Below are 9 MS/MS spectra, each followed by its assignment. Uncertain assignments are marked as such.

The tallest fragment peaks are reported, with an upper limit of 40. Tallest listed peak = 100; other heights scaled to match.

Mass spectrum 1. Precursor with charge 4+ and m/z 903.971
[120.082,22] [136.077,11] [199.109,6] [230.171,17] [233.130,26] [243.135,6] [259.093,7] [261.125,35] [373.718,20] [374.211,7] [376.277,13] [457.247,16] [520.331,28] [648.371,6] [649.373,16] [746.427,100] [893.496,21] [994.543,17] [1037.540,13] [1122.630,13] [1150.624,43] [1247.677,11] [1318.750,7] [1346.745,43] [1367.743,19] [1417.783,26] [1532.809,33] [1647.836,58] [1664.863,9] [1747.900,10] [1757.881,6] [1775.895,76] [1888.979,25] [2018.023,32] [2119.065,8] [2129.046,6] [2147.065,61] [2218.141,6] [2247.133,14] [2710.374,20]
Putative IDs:
  [TMT6plex]-FRDQFNLPVADDQLEEVPYITFPEGSK[TMT6plex]	50%
  [TMT6plex]-FRDQFNIPVADDQLEEVPYITFPEGSK[TMT6plex]	50%
Annotation (top candidate):
[120.082,22][immonium F] [136.077,11][immonium Y] [199.109,6][?] [230.171,17][cleaved tag] [233.130,26][internal PY-CO] [243.135,6][internal LE] [259.093,7][internal EE] [261.125,35][internal PY] [373.718,20][y5^2] [374.211,7][internal PYI] [376.277,13][y1] [457.247,16][?] [520.331,28][y3] [648.371,6][b3] [649.373,16][y4] [746.427,100][y5] [893.496,21][y6] [994.543,17][y7] [1037.540,13][b6] [1122.630,13][a7] [1150.624,43][b7] [1247.677,11][b8] [1318.750,7][a9] [1346.745,43][b9] [1367.743,19][y10] [1417.783,26][b10] [1532.809,33][b11] [1647.836,58][b12] [1664.863,9][?] [1747.900,10][a13] [1757.881,6][b13-H2O] [1775.895,76][b13] [1888.979,25][b14] [2018.023,32][b15] [2119.065,8][a16] [2129.046,6][b16-H2O] [2147.065,61][b16] [2218.141,6][?] [2247.133,14][?] [2710.374,20][?]

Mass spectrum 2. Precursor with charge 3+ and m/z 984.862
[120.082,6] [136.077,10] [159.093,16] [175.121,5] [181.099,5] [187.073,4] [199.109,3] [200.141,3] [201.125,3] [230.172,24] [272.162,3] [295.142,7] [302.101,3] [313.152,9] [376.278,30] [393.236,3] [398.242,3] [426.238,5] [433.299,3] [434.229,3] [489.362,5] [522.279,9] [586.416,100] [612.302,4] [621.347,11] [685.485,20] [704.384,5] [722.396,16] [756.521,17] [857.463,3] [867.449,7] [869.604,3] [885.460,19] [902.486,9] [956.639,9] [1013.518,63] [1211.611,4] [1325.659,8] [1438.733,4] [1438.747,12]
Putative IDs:
  [TMT6plex]-YEVTYQPTNIADEGWSIAVPLK[TMT6plex]	99%
Modifications: a TMT 6/10/11-plex tag on the N-terminus and a TMT 6/10/11-plex tag on K22; From protein: Negative regulator of sigma24 activity (rseB, Q0K8M7)
Annotation:
[120.082,6][?] [136.077,10][immonium Y] [159.093,16][immonium W] [175.121,5][?] [181.099,5][internal PT-H2O] [187.073,4][internal AD] [199.109,3][internal PT] [200.141,3][?] [201.125,3][internal VT] [230.172,24][cleaved tag] [272.162,3][internal SIA] [295.142,7][internal PTN-H2O] [302.101,3][internal DEG] [313.152,9][internal PTN] [376.278,30][y1] [393.236,3][b1] [398.242,3][?] [426.238,5][internal PTNI] [433.299,3][?] [434.229,3][?] [489.362,5][y2] [522.279,9][b2] [586.416,100][y3] [612.302,4][internal PTNIAD] [621.347,11][b3] [685.485,20][y4] [704.384,5][b4-H2O] [722.396,16][b4] [756.521,17][y5] [857.463,3][a5] [867.449,7][b5-H2O] [869.604,3][y6] [885.460,19][b5] [902.486,9][?] [956.639,9][y7] [1013.518,63][b6] [1211.611,4][b8] [1325.659,8][b9] [1438.733,4][?] [1438.747,12][b10]

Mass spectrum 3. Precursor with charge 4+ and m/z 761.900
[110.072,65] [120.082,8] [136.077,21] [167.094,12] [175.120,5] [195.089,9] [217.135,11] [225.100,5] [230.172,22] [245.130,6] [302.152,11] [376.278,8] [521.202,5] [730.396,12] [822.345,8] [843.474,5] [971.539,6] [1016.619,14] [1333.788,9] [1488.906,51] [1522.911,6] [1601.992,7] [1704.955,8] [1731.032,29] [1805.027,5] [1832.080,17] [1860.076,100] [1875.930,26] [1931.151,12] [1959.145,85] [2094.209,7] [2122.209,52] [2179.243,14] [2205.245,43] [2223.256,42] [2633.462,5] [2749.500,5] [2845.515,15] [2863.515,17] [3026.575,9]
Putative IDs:
  [TMT6plex]-VGADASLQVVPYYNK[TMT6plex]PTQEGMYR	60%
Annotation:
[110.072,65][?] [120.082,8][?] [136.077,21][immonium Y] [167.094,12][?] [175.120,5][y1] [195.089,9][?] [217.135,11][?] [225.100,5][?] [230.172,22][cleaved tag] [245.130,6][?] [302.152,11][?] [376.278,8][?] [521.202,5][?] [730.396,12][b6] [822.345,8][?] [843.474,5][b7] [971.539,6][b8] [1016.619,14][?] [1333.788,9][?] [1488.906,51][?] [1522.911,6][?] [1601.992,7][?] [1704.955,8][?] [1731.032,29][?] [1805.027,5][?] [1832.080,17][?] [1860.076,100][?] [1875.930,26][y13] [1931.151,12][?] [1959.145,85][?] [2094.209,7][?] [2122.209,52][?] [2179.243,14][?] [2205.245,43][?] [2223.256,42][?] [2633.462,5][?] [2749.500,5][?] [2845.515,15][?] [2863.515,17][?] [3026.575,9][?]

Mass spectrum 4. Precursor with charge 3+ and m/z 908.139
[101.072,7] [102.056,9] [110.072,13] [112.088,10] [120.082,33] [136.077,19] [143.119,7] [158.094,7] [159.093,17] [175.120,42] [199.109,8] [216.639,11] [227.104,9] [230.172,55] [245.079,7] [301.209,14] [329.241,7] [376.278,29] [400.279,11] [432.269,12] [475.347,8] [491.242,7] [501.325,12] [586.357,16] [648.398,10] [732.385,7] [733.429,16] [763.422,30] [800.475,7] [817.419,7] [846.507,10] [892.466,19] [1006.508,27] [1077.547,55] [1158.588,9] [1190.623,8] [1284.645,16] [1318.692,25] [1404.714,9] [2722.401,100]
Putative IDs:
  [TMT6plex]-AVTFDENAIVDVAQWTVSDTRR	99%
Modifications: a TMT 6/10/11-plex tag on the N-terminus; From protein: UvrABC system protein A (uvrA2, Q0K0W6)
Annotation:
[101.072,7][immonium Q] [102.056,9][immonium E] [110.072,13][?] [112.088,10][immonium R-NH3] [120.082,33][immonium F] [136.077,19][?] [143.119,7][?] [158.094,7][y1-NH3] [159.093,17][immonium W] [175.120,42][y1] [199.109,8][?] [216.639,11][y3^2] [227.104,9][?] [230.172,55][cleaved tag] [245.079,7][internal DE] [301.209,14][b1] [329.241,7][?] [376.278,29][?] [400.279,11][b2] [432.269,12][y3] [475.347,8][?] [491.242,7][?] [501.325,12][b3] [586.357,16][?] [648.398,10][b4] [732.385,7][?] [733.429,16][?] [763.422,30][b5] [800.475,7][?] [817.419,7][y7-NH3] [846.507,10][?] [892.466,19][b6] [1006.508,27][b7] [1077.547,55][b8] [1158.588,9][?] [1190.623,8][b9] [1284.645,16][?] [1318.692,25][y11] [1404.714,9][b11] [2722.401,100][prec]

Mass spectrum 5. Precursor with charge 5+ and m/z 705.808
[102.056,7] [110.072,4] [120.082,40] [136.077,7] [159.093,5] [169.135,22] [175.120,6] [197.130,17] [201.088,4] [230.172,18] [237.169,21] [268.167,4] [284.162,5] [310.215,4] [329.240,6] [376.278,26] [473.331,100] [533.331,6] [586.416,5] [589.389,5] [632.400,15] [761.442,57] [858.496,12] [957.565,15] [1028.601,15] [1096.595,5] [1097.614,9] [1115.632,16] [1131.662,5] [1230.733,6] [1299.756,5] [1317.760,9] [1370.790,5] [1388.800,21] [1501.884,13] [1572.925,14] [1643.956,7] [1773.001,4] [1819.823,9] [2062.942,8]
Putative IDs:
  [TMT6plex]-VFGVEPVASPVISGGAPAPHPIQGIGAGFIPK[TMT6plex]	90%
Modifications: a TMT 6/10/11-plex tag on the N-terminus and a TMT 6/10/11-plex tag on K32; From protein: Cysteine synthase (cysK4, Q0JYL4)
Annotation:
[102.056,7][immonium E] [110.072,4][immonium H] [120.082,40][immonium F] [136.077,7][?] [159.093,5][?] [169.135,22][internal PV-CO] [175.120,6][?] [197.130,17][internal PV] [201.088,4][?] [230.172,18][cleaved tag] [237.169,21][y2^2] [268.167,4][internal PVA] [284.162,5][internal SPV] [310.215,4][internal PVI] [329.240,6][b1] [376.278,26][y1] [473.331,100][y2] [533.331,6][b3] [586.416,5][y3] [589.389,5][?] [632.400,15][b4] [761.442,57][b5] [858.496,12][b6] [957.565,15][b7] [1028.601,15][b8] [1096.595,5][?] [1097.614,9][?] [1115.632,16][b9] [1131.662,5][?] [1230.733,6][?] [1299.756,5][?] [1317.760,9][?] [1370.790,5][?] [1388.800,21][?] [1501.884,13][?] [1572.925,14][?] [1643.956,7][y14-NH3] [1773.001,4][?] [1819.823,9][?] [2062.942,8][?]

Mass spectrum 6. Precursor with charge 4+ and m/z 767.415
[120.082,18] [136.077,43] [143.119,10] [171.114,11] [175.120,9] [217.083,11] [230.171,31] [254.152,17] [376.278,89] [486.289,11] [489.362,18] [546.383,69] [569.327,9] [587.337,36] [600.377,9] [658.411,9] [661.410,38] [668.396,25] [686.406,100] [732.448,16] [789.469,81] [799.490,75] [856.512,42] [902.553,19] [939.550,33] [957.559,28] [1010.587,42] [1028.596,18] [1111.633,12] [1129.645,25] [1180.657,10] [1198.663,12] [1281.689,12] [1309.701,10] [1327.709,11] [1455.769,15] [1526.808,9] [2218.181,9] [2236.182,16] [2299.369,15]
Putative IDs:
  [TMT6plex]-QGATVIGTATSEAGAAGITDYLGADGLK[TMT6plex]	99%
Modifications: a TMT 6/10/11-plex tag on the N-terminus and a TMT 6/10/11-plex tag on K28; From protein: 3-oxoacyl-[acyl-carrier-protein] reductase (fabG, Q0K8M1)
Annotation:
[120.082,18][?] [136.077,43][immonium Y] [143.119,10][internal IG-CO] [171.114,11][internal IG] [175.120,9][?] [217.083,11][internal SE] [230.171,31][cleaved tag] [254.152,17][?] [376.278,89][y1] [486.289,11][b3] [489.362,18][y2] [546.383,69][y3] [569.327,9][b4-H2O] [587.337,36][b4] [600.377,9][?] [658.411,9][a5] [661.410,38][y4] [668.396,25][b5-H2O] [686.406,100][b5] [732.448,16][y5] [789.469,81][y6] [799.490,75][b6] [856.512,42][b7] [902.553,19][y7] [939.550,33][b8-H2O] [957.559,28][b8] [1010.587,42][b9-H2O] [1028.596,18][b9] [1111.633,12][b10-H2O] [1129.645,25][b10] [1180.657,10][?] [1198.663,12][b11-H2O] [1281.689,12][y10] [1309.701,10][?] [1327.709,11][b12-H2O] [1455.769,15][b14-H2O] [1526.808,9][b15-H2O] [2218.181,9][?] [2236.182,16][?] [2299.369,15][?]

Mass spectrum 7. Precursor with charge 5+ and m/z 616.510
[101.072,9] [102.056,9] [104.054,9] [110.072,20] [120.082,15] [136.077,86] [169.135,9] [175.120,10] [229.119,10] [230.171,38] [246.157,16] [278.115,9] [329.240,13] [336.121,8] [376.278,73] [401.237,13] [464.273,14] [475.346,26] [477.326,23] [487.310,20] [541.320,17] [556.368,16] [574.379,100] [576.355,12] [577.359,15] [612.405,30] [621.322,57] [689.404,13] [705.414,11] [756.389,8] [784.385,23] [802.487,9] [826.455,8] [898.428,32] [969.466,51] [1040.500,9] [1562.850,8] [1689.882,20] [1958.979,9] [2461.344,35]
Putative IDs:
  [TMT6plex]-GNYGYNAASGEYGDLVEMGVLDPTK[TMT6plex]	90%
Modifications: a TMT 6/10/11-plex tag on the N-terminus and a TMT 6/10/11-plex tag on K25; From protein: Chaperonin GroEL (groEL, Q0KDR7)
Annotation:
[101.072,9][?] [102.056,9][immonium E] [104.054,9][immonium M] [110.072,20][?] [120.082,15][?] [136.077,86][immonium Y] [169.135,9][?] [175.120,10][?] [229.119,10][internal DL] [230.171,38][cleaved tag] [246.157,16][?] [278.115,9][internal NY] [329.240,13][?] [336.121,8][internal YGD] [376.278,73][y1] [401.237,13][b2] [464.273,14][?] [475.346,26][?] [477.326,23][y2] [487.310,20][?] [541.320,17][?] [556.368,16][y3-H2O] [574.379,100][y3] [576.355,12][?] [577.359,15][?] [612.405,30][?] [621.322,57][b4] [689.404,13][y4] [705.414,11][?] [756.389,8][a5] [784.385,23][b5] [802.487,9][y5] [826.455,8][?] [898.428,32][b6] [969.466,51][b7] [1040.500,9][b8] [1562.850,8][?] [1689.882,20][?] [1958.979,9][?] [2461.344,35][?]

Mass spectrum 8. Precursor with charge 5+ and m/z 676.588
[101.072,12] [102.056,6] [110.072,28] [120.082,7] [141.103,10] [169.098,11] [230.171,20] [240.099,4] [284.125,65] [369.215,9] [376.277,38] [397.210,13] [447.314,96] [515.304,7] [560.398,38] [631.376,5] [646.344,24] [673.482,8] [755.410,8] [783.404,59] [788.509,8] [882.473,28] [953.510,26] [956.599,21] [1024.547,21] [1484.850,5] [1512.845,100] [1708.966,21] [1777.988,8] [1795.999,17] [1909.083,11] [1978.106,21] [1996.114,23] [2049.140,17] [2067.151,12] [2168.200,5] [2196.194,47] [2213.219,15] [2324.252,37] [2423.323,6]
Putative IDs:
  [TMT6plex]-DVAMHVAAMK[TMT6plex]PVSLSAEQVPADLIAK[TMT6plex]	99%
Modifications: a TMT 6/10/11-plex tag on the N-terminus, a TMT 6/10/11-plex tag on K10 and a TMT 6/10/11-plex tag on K26; From protein: Elongation factor Ts (tsf, Q0KA17)
Annotation:
[101.072,12][immonium Q] [102.056,6][immonium E] [110.072,28][immonium H] [120.082,7][?] [141.103,10][internal PA-CO] [169.098,11][internal PA] [230.171,20][cleaved tag] [240.099,4][?] [284.125,65][internal PAD] [369.215,9][?] [376.277,38][y1] [397.210,13][internal PADL] [447.314,96][y2] [515.304,7][b3] [560.398,38][y3] [631.376,5][?] [646.344,24][b4] [673.482,8][y4] [755.410,8][a5] [783.404,59][b5] [788.509,8][y5] [882.473,28][b6] [953.510,26][b7] [956.599,21][y7] [1024.547,21][b8] [1484.850,5][a10] [1512.845,100][b10] [1708.966,21][b12] [1777.988,8][b13-H2O] [1795.999,17][b13] [1909.083,11][b14] [1978.106,21][b15-H2O] [1996.114,23][b15] [2049.140,17][b16-H2O] [2067.151,12][b16] [2168.200,5][a17] [2196.194,47][b17] [2213.219,15][?] [2324.252,37][b18] [2423.323,6][b19]

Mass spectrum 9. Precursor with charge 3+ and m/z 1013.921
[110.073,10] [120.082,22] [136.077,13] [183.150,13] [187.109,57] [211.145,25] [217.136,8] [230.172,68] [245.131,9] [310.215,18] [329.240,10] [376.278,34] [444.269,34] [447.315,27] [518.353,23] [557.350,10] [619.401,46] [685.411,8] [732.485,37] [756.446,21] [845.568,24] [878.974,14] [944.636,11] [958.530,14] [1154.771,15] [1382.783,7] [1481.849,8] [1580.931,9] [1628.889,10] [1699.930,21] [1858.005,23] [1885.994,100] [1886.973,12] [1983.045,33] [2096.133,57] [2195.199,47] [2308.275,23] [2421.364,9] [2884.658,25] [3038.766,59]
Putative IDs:
  [TMT6plex]-VDLQAPTREEFLAGEPLVILTAAK[TMT6plex]	99%
Modifications: a TMT 6/10/11-plex tag on the N-terminus and a TMT 6/10/11-plex tag on K24; From protein: Pantothenate synthetase (panC, Q0K7I6)
Annotation:
[110.073,10][?] [120.082,22][immonium F] [136.077,13][?] [183.150,13][internal PL-CO] [187.109,57][?] [211.145,25][internal PL] [217.136,8][?] [230.172,68][cleaved tag] [245.131,9][?] [310.215,18][internal PLV] [329.240,10][b1] [376.278,34][y1] [444.269,34][b2] [447.315,27][y2] [518.353,23][y3] [557.350,10][b3] [619.401,46][y4] [685.411,8][b4] [732.485,37][y5] [756.446,21][b5] [845.568,24][y6] [878.974,14][b14^2] [944.636,11][y7] [958.530,14][?] [1154.771,15][y9] [1382.783,7][?] [1481.849,8][?] [1580.931,9][?] [1628.889,10][b12] [1699.930,21][b13] [1858.005,23][a15] [1885.994,100][b15] [1886.973,12][?] [1983.045,33][b16] [2096.133,57][b17] [2195.199,47][b18] [2308.275,23][b19] [2421.364,9][b20] [2884.658,25][?] [3038.766,59][?]

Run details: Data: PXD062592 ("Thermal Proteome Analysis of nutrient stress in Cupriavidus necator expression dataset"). The sample is from Cupriavidus necator H16. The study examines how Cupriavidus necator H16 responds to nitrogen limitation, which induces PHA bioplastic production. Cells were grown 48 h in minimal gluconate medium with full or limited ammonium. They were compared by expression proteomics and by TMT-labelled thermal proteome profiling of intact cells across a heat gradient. The proteins had been digested by trypsin. MS instrument: Q Exactive. Fragment peaks have been charge-reduced to 1+ wherever their charge could be determined.